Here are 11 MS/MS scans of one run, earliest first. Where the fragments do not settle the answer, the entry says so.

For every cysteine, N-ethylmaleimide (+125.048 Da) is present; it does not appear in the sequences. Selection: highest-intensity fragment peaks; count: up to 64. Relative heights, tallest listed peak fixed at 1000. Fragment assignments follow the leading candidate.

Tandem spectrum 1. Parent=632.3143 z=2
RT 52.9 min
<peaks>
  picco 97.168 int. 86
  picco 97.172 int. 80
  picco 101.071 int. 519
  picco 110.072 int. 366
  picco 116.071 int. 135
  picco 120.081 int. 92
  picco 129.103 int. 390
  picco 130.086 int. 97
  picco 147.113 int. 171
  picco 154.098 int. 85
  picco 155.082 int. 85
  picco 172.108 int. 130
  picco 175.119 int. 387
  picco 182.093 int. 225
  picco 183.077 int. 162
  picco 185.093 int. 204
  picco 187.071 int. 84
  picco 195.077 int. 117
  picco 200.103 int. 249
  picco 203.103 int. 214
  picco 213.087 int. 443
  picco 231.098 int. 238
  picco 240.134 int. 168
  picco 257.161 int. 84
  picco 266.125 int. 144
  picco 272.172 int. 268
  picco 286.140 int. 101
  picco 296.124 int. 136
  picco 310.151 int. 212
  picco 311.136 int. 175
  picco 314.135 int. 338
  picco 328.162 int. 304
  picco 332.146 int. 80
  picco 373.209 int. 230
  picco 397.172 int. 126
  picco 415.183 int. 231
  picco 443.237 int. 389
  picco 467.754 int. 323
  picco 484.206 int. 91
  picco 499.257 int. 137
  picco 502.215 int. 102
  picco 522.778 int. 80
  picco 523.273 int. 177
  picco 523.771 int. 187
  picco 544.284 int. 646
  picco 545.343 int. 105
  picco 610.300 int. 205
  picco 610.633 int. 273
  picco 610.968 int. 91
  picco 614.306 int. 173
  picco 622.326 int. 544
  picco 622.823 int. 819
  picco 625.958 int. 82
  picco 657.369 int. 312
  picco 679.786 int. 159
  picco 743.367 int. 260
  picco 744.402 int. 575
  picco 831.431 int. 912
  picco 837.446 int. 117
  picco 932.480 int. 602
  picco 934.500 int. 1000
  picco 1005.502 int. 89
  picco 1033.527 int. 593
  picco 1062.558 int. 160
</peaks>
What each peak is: 116.07 is a1; 175.12 is y1; 203.10 is a2; 213.09 is b2-H2O; 231.10 is b2; 272.17 is y2; 314.14 is b3-H2O; 332.15 is b3; 415.18 is b4-H2O; 443.24 is y4; 502.22 is b5-H2O; 544.28 is y5; 657.37 is y6; 744.40 is y7; 831.43 is y8; 932.48 is y9; 1033.53 is y10
Leading candidate: (ac)-TSTTSSLTGNPR (strong)

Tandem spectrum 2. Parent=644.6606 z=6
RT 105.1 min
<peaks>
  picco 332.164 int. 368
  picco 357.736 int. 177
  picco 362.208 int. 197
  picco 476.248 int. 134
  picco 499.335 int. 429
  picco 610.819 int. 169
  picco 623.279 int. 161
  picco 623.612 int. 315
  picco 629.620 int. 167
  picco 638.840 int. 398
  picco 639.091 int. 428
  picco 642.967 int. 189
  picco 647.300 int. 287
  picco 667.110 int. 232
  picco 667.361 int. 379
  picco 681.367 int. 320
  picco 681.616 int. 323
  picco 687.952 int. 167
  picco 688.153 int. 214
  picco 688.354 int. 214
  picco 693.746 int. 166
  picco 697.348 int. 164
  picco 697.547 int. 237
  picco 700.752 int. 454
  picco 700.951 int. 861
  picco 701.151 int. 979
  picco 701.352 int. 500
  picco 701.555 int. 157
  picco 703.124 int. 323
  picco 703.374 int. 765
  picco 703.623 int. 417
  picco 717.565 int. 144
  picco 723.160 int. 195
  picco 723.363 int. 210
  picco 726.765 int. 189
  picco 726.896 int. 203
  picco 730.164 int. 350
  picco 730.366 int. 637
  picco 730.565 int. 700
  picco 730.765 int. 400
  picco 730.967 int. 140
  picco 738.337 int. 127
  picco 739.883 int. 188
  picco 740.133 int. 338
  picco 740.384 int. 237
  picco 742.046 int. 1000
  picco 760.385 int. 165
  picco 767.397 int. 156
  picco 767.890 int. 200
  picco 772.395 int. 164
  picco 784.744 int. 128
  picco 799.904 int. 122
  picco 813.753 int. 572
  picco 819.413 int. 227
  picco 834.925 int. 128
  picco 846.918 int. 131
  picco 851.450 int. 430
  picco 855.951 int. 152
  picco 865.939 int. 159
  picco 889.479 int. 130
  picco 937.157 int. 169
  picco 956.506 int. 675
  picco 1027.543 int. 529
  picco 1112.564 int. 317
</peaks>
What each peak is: 357.74 is y6++; 362.21 is b3; 499.34 is y4; 610.82 is y10-H2O++; 726.90 is y12++; 742.05 is y19+++; 784.74 is y20+++; 813.75 is y21+++; 819.41 is b15++; 851.45 is y22+++; 937.16 is y25+++; 1112.56 is y19++
Leading candidate: TIFPESTEM(ox)SGLISKPSNSEEKLTHEEESKPVKR with an M+2 precursor (strong)

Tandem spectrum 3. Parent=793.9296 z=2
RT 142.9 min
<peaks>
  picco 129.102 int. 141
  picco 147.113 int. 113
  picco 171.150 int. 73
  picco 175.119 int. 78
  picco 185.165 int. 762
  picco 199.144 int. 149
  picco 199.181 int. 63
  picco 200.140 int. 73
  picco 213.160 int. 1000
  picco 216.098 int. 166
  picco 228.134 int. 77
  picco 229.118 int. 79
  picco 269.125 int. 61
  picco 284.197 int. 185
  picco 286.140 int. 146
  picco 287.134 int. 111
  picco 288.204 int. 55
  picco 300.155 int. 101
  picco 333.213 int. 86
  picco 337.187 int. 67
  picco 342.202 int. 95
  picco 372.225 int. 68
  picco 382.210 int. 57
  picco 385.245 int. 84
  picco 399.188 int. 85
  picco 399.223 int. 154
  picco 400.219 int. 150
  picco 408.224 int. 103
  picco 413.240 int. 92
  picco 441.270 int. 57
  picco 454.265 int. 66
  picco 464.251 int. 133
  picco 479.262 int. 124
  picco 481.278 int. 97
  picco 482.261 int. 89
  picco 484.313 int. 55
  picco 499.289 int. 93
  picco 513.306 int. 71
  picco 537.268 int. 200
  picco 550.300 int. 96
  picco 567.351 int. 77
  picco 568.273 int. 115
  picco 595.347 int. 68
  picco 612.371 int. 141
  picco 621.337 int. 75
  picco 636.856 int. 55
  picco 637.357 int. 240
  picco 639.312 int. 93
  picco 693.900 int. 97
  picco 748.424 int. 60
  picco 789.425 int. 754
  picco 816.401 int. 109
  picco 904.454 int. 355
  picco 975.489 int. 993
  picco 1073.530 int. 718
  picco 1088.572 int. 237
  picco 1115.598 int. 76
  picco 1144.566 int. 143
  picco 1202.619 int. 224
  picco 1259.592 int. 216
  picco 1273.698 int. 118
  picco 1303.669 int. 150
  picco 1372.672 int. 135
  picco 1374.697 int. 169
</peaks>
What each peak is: 129.10 is y1-H2O; 147.11 is y1; 185.17 is a2; 200.14 is NI-CO internal; 213.16 is b2; 216.10 is TN internal; 228.13 is NI internal; 269.13 is ATN-H2O internal; 284.20 is b3; 287.13 is ATN internal; 300.16 is IAD internal; 337.19 is y2; 382.21 is PAAAA internal; 385.25 is b4; 400.22 is ATNI internal; 408.22 is y3; 479.26 is y4; 481.28 is b5-H2O; 482.26 is b5-NH3; 499.29 is b5; 550.30 is y5; 595.35 is b6-NH3; 612.37 is b6; 621.34 is y6; 789.43 is y8; 904.45 is y9; 975.49 is y10; 1088.57 is y11; 1202.62 is y12; 1303.67 is y13; 1374.70 is y14
Leading candidate: LVATNIADPAAAAAW(kyn)K (strong)

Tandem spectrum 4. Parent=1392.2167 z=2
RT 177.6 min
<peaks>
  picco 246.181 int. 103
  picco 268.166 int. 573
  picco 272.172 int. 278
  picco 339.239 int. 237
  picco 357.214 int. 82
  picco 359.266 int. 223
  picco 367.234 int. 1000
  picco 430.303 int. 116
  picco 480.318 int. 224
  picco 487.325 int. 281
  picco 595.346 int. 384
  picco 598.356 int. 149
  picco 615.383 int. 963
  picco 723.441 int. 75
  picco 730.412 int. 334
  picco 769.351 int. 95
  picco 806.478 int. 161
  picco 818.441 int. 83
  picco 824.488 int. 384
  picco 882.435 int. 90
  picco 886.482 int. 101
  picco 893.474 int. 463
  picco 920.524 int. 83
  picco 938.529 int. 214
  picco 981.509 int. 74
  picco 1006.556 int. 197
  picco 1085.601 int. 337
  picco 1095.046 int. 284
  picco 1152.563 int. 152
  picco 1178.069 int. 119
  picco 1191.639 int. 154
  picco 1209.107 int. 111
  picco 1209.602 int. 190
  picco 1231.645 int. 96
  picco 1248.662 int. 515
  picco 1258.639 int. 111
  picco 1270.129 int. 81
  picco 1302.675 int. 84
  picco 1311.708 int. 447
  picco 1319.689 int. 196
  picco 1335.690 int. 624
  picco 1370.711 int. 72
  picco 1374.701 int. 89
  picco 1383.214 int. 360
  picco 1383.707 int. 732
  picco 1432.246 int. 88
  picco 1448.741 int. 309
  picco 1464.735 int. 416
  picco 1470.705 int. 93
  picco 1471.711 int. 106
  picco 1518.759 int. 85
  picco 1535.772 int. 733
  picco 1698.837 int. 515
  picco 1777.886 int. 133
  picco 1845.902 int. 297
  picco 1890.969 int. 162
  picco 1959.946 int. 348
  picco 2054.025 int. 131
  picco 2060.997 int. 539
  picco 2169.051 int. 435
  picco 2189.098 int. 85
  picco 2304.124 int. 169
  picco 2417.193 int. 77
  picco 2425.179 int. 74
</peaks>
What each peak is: 246.18 is y2; 268.17 is b3; 339.24 is a4; 357.21 is LDK internal; 359.27 is y3; 367.23 is b4; 430.30 is y4; 480.32 is b5; 487.33 is y5; 595.35 is b6; 598.36 is y6-NH3; 615.38 is y6; 723.44 is b7; 730.41 is y7; 806.48 is b8-H2O; 824.49 is b8; 893.47 is y8; 920.52 is b9-H2O; 938.53 is b9; 1006.56 is y9; 1085.60 is b10; 1095.05 is y20++; 1152.56 is y21++; 1191.64 is y11; 1209.11 is y22++; 1209.60 is y22++ 13C; 1231.65 is b11-NH3; 1248.66 is b11; 1258.64 is y23++; 1302.68 is b12-NH3; 1319.69 is b12; 1335.69 is y13; 1383.21 is precursor-H2O++; 1383.71 is precursor-NH3++; 1448.74 is b13; 1464.74 is y14; 1518.76 is b14-NH3; 1535.77 is b14; 1698.84 is y16; 1777.89 is b17; 1845.90 is y17; 1890.97 is b18; 1959.95 is y18; 2054.03 is b19; 2061.00 is y19; 2169.05 is b20; 2189.10 is y20; 2304.12 is y21; 2417.19 is y22; 2425.18 is b23
Leading candidate: (+26)-AGIVLDKTNFYAESGGQIYDQGALVK (strong)

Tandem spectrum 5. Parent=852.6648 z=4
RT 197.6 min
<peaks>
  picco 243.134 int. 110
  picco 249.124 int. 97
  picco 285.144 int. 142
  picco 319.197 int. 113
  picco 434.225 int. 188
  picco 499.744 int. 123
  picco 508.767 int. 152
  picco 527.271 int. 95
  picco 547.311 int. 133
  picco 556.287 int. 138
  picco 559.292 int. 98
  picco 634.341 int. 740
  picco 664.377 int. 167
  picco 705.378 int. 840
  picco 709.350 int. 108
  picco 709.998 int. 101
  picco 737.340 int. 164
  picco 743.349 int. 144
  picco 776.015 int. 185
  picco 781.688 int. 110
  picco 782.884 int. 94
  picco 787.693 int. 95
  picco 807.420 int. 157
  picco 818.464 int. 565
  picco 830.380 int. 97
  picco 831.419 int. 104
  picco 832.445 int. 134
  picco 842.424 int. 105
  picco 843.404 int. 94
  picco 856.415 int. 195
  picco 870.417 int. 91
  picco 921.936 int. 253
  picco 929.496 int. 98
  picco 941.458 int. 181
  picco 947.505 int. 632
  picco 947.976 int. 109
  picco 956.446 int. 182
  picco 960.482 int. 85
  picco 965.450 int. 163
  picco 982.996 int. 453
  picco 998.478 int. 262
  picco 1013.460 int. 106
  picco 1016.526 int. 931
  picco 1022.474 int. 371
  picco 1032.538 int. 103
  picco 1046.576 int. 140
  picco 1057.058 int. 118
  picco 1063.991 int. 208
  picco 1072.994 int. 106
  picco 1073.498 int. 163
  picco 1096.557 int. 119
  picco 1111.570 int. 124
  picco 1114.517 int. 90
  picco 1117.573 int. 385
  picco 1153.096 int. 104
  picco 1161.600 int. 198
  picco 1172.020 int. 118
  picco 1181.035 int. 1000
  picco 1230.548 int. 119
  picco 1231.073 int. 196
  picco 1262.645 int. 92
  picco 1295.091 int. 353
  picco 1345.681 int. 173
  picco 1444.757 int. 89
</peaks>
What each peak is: 243.13 is EL internal; 319.20 is y3; 434.23 is y4; 547.31 is y5; 634.34 is y6; 705.38 is y7; 709.35 is b13++; 782.88 is b14++; 787.69 is b21+++; 818.46 is y8; 856.42 is b15++; 921.94 is b16++; 929.50 is y9-H2O; 947.51 is y9; 956.45 is b17-H2O++; 965.45 is b17++; 1013.46 is b18-H2O++; 1022.47 is b18++; 1046.58 is y10; 1072.99 is b19++; 1073.50 is b19++ 13C; 1114.52 is b20-H2O++; 1161.60 is y11; 1172.02 is b21-H2O++; 1181.04 is b21++; 1262.65 is y12; 1295.09 is b23++; 1345.68 is y13-H2O
Leading candidate: TSAGIRPTEFYGHFFMSNTTDVELASIDATK with an M+1 precursor (very strong)

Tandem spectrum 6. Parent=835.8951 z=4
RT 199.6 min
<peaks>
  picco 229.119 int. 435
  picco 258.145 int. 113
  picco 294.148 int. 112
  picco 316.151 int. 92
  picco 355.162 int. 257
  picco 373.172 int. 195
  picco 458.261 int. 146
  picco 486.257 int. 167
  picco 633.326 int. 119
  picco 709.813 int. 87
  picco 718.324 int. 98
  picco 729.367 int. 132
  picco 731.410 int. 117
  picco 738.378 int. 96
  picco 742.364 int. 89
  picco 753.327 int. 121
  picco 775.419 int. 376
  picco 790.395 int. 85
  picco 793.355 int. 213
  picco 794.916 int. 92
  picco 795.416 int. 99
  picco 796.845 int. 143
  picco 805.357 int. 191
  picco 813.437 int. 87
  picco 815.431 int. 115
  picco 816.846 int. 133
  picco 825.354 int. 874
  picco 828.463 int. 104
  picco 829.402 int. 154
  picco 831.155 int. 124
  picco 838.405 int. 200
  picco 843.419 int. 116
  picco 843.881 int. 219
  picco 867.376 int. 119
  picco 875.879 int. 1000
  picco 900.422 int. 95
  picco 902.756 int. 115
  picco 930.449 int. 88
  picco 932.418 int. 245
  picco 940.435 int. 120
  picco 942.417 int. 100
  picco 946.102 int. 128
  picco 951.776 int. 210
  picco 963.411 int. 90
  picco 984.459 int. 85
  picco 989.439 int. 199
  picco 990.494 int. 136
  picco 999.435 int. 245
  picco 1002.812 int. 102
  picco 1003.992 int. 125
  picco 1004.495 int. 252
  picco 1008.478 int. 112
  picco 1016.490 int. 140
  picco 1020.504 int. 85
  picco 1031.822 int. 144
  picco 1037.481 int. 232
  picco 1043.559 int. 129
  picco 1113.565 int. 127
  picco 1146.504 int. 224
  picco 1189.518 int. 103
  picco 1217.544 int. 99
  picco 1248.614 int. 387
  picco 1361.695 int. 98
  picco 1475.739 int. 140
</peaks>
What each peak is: 229.12 is b2; 258.15 is LSG internal; 294.15 is y2; 316.15 is b3; 355.16 is b4-H2O; 373.17 is b4; 458.26 is a5; 486.26 is b5; 633.33 is b6; 709.81 is y13++; 718.32 is y6; 729.37 is b14-H2O++; 738.38 is b14++; 753.33 is y14++; 793.36 is y23+++; 794.92 is b15++; 795.42 is b15++ 13C; 796.85 is y15++; 805.36 is y7; 815.43 is b8-H2O; 816.85 is y16-NH3++; 825.35 is y16++; 843.88 is y17-CH4SO++; 875.88 is y17++; 900.42 is y18-CH4SO++; 902.76 is y26+++; 932.42 is y18++; 942.42 is y8; 951.78 is y27+++; 989.44 is y19++; 999.44 is y9; 1008.48 is y29+++; 1037.48 is y30+++; 1146.50 is y10; 1189.52 is y23++; 1217.54 is y11; 1248.61 is b12; 1361.70 is b13; 1475.74 is b14
Leading candidate: DLSGLFTVKGDDINLTGSSNSAFGHSFGGYM(ox)K with an M+2 precursor (very strong)

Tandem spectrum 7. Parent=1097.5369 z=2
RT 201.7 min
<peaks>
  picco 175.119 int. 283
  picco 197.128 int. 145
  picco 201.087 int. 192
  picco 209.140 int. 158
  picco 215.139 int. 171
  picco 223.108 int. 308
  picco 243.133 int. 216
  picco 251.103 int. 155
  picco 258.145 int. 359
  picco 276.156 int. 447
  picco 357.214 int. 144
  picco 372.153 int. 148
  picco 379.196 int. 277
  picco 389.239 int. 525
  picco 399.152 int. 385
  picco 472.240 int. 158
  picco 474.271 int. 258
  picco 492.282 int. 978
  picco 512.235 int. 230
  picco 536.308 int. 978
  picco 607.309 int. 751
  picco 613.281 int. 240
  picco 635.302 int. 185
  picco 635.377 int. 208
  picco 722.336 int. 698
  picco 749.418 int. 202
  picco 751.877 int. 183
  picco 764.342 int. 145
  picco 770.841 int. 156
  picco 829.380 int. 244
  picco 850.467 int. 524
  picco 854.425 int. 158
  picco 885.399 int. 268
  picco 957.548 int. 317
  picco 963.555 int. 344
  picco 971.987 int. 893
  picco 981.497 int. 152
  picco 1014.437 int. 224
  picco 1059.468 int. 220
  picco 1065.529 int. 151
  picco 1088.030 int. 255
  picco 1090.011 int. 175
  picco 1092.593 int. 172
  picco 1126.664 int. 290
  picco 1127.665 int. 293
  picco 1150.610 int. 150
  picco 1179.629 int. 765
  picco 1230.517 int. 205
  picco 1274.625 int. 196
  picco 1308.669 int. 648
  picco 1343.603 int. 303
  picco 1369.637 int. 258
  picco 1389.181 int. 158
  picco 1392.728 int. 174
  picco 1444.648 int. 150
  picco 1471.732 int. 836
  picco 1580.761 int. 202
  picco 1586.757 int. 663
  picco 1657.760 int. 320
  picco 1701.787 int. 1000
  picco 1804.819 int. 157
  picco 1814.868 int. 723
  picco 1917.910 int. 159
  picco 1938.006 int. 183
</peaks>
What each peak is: 197.13 is IT-H2O internal; 215.14 is IT internal; 223.11 is a2; 243.13 is EI internal; 251.10 is b2; 258.15 is y2-H2O; 276.16 is y2; 357.21 is KLD internal; 379.20 is b3; 389.24 is y3; 472.24 is KLDD internal; 474.27 is b4-H2O; 492.28 is b4; 536.31 is y4; 607.31 is b5; 635.38 is y5; 722.34 is b6; 749.42 is y6; 770.84 is b13-H2O++; 829.38 is b14++; 850.47 is y7; 885.40 is b7; 963.56 is y8; 971.99 is y16++; 1014.44 is b8; 1088.03 is precursor-H2O++; 1092.59 is y9; 1179.63 is y10; 1230.52 is b10; 1308.67 is y11; 1343.60 is b11; 1444.65 is b12; 1471.73 is y12; 1586.76 is y13; 1657.76 is b14; 1701.79 is y14; 1804.82 is b15; 1814.87 is y15; 1917.91 is b16
Leading candidate: SYKLDDYESEITNVFLEK with an M+1 precursor (very strong)

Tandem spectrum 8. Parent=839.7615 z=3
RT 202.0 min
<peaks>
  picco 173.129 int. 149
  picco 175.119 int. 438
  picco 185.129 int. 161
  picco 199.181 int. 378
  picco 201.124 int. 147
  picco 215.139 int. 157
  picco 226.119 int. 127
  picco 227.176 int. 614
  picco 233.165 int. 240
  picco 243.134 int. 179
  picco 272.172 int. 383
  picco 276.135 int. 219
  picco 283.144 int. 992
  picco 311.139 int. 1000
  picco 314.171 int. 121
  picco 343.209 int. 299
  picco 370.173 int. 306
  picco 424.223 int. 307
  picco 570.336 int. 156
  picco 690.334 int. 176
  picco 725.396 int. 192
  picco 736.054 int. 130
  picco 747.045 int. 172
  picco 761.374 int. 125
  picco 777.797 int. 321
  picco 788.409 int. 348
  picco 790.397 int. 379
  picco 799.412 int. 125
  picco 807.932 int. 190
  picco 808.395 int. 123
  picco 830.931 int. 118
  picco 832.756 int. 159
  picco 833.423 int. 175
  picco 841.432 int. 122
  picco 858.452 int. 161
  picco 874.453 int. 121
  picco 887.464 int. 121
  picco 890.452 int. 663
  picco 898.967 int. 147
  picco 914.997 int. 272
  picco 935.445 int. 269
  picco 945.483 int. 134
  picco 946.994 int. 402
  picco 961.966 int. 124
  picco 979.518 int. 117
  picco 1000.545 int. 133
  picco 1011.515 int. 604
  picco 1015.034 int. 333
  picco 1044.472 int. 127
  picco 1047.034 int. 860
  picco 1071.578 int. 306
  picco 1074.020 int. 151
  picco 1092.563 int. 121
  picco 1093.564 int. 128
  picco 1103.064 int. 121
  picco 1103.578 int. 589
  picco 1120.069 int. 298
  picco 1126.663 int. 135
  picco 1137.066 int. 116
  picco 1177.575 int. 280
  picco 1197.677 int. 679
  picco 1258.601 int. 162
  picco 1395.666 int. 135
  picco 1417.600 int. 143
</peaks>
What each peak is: 173.13 is TV-CO internal; 175.12 is y1; 185.13 is LA internal; 201.12 is TV internal; 215.14 is LT internal; 243.13 is EL internal; 283.14 is a2; 311.14 is b2; 314.17 is LAE internal; 424.22 is b3; 736.05 is y19+++; 790.40 is y13++; 830.93 is y14-H2O++; 833.42 is precursor-H2O+++; 858.45 is y15-CH4SO++; 890.45 is y15++; 915.00 is y16-CH4SO++; 946.99 is y16++; 979.52 is y17-CH4SO++; 1011.52 is y17++; 1015.03 is y18-CH4SO++; 1044.47 is y8; 1047.03 is y18++; 1071.58 is y19-CH4SO++; 1103.06 is b19++; 1103.58 is y19++; 1258.60 is y10; 1395.67 is y11
Leading candidate: FYLAELTVALHTLHEM(ox)GYVHR with an M+1 precursor (very strong)

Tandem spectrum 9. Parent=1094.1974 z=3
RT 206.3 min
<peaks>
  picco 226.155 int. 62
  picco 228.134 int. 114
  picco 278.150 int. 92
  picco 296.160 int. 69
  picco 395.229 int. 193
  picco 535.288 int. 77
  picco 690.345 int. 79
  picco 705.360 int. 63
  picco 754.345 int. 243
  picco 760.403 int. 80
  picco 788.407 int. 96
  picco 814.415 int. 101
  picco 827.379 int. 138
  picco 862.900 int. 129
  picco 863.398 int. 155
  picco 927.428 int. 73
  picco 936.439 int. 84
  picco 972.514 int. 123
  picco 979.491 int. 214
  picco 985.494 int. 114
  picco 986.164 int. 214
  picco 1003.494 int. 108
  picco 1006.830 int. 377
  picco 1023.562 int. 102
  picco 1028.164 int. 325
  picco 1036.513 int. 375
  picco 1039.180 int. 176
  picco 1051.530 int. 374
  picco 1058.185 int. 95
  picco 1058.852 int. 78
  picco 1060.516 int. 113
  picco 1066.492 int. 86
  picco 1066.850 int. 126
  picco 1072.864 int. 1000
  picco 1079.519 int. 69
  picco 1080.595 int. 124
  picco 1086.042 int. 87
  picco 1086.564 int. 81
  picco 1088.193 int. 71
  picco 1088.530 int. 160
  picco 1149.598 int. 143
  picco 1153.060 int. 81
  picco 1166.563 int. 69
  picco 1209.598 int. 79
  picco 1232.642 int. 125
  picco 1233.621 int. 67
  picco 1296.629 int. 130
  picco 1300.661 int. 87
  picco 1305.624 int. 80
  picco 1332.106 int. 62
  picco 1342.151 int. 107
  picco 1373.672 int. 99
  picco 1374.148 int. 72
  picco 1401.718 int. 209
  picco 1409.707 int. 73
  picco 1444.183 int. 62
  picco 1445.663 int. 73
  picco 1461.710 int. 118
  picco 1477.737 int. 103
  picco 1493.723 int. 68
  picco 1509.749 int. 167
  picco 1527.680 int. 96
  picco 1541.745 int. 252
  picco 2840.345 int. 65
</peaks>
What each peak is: 278.15 is b3-H2O; 296.16 is b3; 395.23 is y3; 535.29 is b6; 690.35 is y6-CH4SO; 754.35 is y6; 972.51 is y9-CH4SO; 979.49 is y8; 1028.16 is y28+++; 1036.51 is y9; 1060.52 is y29+++; 1066.49 is b20++; 1072.86 is precursor-CH4SO+++; 1088.19 is precursor-H2O+++; 1088.53 is precursor-NH3+++; 1149.60 is y10; 1509.75 is y28-CH4SO++; 1541.75 is y28++
Leading candidate: TPPPAAHFMSESGIVDAFIM(diox)LGPKPM(ox)DTFK (very weak); TPPPAAHFM(ox)SESGIVDAFIM(diox)LGPKPMDTFK (very weak)
Same sequence; the site is what is uncertain.

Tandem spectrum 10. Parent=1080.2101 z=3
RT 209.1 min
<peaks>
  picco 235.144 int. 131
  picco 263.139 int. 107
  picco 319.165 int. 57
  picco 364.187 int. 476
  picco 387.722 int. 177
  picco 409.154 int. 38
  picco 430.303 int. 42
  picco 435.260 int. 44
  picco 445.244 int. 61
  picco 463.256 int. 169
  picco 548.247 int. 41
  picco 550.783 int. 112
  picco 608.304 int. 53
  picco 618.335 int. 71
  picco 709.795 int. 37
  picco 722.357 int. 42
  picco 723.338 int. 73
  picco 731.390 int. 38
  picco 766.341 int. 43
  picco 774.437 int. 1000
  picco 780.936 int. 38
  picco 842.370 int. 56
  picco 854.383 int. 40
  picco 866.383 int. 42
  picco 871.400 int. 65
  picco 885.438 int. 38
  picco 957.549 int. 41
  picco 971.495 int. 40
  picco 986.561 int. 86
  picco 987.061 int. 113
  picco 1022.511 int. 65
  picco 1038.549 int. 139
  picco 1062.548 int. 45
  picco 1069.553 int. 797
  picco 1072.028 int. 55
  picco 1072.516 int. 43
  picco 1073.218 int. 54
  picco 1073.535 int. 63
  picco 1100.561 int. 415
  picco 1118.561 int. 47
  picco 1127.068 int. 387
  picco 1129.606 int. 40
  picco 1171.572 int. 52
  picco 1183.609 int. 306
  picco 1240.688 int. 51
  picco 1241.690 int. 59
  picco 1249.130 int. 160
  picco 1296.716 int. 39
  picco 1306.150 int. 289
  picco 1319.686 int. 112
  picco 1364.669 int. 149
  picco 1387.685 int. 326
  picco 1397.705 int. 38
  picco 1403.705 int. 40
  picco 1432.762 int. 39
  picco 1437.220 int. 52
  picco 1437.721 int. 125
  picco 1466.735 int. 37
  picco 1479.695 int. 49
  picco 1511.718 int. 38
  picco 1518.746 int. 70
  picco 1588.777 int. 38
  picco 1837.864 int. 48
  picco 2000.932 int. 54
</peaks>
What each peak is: 235.14 is VY-CO internal; 263.14 is VY internal; 364.19 is b3; 387.72 is y7++; 409.15 is YNM internal; 435.26 is a4; 463.26 is b4; 550.78 is y10++; 722.36 is b6-H2O; 723.34 is b6-NH3; 774.44 is y7; 854.38 is b7-NH3; 871.40 is b7; 971.50 is y18++; 1069.55 is y20++; 1073.54 is precursor-H2O+++; 1100.56 is y10; 1118.56 is y21-NH3++; 1127.07 is y21++; 1183.61 is y22++; 1249.13 is y23++; 1306.15 is y24++; 1387.69 is y25++; 1437.22 is y26++; 1437.72 is y26++ 13C; 1518.75 is y27++
Leading candidate: TVYVYNMIDPVTGEIVQVDPNDPRFAGAR with an M+2 precursor (strong)

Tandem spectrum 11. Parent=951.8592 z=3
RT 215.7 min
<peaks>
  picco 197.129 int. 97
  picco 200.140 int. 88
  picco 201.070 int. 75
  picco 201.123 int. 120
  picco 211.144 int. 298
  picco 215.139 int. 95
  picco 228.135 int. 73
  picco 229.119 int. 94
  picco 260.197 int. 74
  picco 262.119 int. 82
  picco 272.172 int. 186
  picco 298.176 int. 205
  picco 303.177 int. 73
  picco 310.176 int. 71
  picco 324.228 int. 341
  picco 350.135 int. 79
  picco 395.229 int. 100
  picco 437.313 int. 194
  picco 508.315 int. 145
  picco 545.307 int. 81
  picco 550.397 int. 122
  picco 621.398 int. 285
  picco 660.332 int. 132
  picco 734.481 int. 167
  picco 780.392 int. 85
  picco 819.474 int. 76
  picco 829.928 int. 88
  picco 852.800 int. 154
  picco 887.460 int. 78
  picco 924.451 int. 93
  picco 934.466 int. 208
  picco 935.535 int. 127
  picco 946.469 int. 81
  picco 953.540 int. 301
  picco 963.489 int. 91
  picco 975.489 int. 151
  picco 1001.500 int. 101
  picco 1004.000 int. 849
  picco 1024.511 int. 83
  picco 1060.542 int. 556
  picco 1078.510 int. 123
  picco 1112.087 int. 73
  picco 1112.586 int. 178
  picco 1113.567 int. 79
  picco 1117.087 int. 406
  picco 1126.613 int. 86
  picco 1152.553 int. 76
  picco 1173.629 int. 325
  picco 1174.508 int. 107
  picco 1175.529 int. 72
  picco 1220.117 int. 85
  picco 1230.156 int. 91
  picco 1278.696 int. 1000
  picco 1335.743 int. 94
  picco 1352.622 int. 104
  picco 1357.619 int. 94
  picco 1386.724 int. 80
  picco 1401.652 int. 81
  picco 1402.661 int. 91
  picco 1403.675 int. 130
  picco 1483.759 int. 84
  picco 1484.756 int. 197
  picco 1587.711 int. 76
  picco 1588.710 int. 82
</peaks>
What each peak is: 200.14 is QV-CO internal; 201.12 is ID-CO internal; 211.14 is LP internal; 228.14 is QV internal; 229.12 is ID internal; 260.20 is y2; 298.18 is b3; 324.23 is LPL internal; 395.23 is b4; 437.31 is LPLL internal; 508.32 is b5; 550.40 is PLLLL internal; 621.40 is b6; 734.48 is b7; 780.39 is y13++; 829.93 is y14++; 852.80 is y22+++; 946.47 is y8-NH3; 963.49 is y8; 975.49 is y16++; 1004.00 is y17++; 1060.54 is y18++; 1078.51 is y9; 1117.09 is y19++; 1173.63 is y20++; 1175.53 is y10-H2O; 1278.70 is y22++; 1403.68 is y12
Leading candidate: (+26)-SALPLLLLGYQVRPIDDSSTNQWIK (strong)

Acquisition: Origin (species): Drosophila melanogaster. Conditions of this sample: strain: S2R+; material: cells; genotype: control knockdown (lacZ dsRNA). For digestion, trypsin was used. The spectra come from Q Exactive Plus, and fragmentation was by HCD.